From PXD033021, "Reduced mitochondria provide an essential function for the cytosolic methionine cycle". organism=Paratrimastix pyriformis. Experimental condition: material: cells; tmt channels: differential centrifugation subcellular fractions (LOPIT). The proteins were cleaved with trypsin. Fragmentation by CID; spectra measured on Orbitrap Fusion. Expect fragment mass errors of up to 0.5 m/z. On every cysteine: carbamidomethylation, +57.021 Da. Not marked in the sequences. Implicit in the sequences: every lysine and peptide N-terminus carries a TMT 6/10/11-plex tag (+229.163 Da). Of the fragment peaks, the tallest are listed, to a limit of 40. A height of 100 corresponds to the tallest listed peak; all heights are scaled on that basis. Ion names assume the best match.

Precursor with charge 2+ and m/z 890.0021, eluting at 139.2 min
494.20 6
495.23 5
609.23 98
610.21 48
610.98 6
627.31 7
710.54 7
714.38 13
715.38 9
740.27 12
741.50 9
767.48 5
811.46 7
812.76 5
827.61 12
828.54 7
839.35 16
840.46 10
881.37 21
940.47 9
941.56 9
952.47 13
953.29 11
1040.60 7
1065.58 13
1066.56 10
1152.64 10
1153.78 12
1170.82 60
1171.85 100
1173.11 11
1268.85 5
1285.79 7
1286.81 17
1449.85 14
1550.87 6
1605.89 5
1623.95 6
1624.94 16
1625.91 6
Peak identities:
627.31 y5
714.38 y6 +S
827.61 y7 +I
940.47 y8 +I
1170.82 y10 +MV
1285.79 y11 +N[Deamidated]
494.20 b2 +TY
609.23 b3 +N[Deamidated]
740.27 b4 +M
839.35 b5 +V
952.47 b6 +I
1065.58 b7 +I
811.46 a5
1152.64 b8 or y10-H2O
610.21 b3 isotope
828.54 y7 isotope
840.46 b5 isotope
1066.56 b7 isotope
Best hit: TYN[Deamidated]MVIISPILER
Certainty: firm
Modified residues: deamidation on N3
Molecular formula: C78[13C]4H136N17[15N]O23S
Calculated monoisotopic mass: 1777.9851 Da
Cleavages seen: 7 of 12
Species: Paratrimastix pyriformis
Observed mass: 1777.990 Da
Residues whose order the peaks leave open: T1-Y2, P9-R13